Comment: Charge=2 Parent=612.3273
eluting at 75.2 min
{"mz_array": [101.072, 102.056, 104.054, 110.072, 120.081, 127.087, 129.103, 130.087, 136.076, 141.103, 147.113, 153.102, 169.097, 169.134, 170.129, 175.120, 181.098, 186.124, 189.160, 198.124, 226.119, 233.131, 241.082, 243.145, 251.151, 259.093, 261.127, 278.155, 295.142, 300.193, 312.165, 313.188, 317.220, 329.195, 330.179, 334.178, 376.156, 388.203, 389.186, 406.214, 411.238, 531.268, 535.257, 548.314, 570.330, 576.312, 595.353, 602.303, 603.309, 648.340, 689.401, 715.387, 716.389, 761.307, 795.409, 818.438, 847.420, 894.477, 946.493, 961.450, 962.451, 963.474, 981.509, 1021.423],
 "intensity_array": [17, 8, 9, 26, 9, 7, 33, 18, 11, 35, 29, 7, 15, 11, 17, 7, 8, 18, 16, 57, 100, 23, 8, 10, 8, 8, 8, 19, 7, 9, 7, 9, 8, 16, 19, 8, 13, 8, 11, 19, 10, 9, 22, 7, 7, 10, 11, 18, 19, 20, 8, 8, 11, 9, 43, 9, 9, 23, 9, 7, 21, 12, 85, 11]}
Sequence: GK[Carbamidomethyl]SVFLEQMK 0.50; else [Carbamidomethyl]-GKSVFLEQMK 0.25
Same sequence; the site is what is uncertain.
Measured neutral mass: 1222.640 Da
Identified fragments, assuming the first: {"147.113": "y1 +K", "278.155": "y2 +M", "406.214": "y3 +Q", "535.257": "y4 +E", "648.340": "y5 +L", "795.409": "y6 +F", "894.477": "y7 +V", "981.509": "y8 +S", "243.145": "b2 +GK[Carbamidomethyl]", "330.179": "b3 +S", "576.312": "b5 +VF", "689.401": "b6 +L", "818.438": "b7 +E", "946.493": "b8 +Q", "129.103": "y1-H2O", "130.087": "y1-NH3", "261.127": "y2-NH3", "388.203": "y3-H2O", "389.186": "y3-NH3", "226.119": "b2-NH3", "312.165": "b3-H2O", "411.238": "b4-H2O", "334.178": "internal SVF", "101.072": "Imm-Q", "102.056": "Imm-E", "104.054": "Imm-M", "120.081": "Imm-F"}

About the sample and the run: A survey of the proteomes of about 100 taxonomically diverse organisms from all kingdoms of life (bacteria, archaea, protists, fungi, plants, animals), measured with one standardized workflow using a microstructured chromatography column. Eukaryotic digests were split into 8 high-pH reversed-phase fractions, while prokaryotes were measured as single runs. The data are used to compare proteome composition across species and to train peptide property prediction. Experimental condition: organism: Gallus gallus; fraction: high-pH fraction 7. The protease here was trypsin. Measured on Q Exactive (HCD).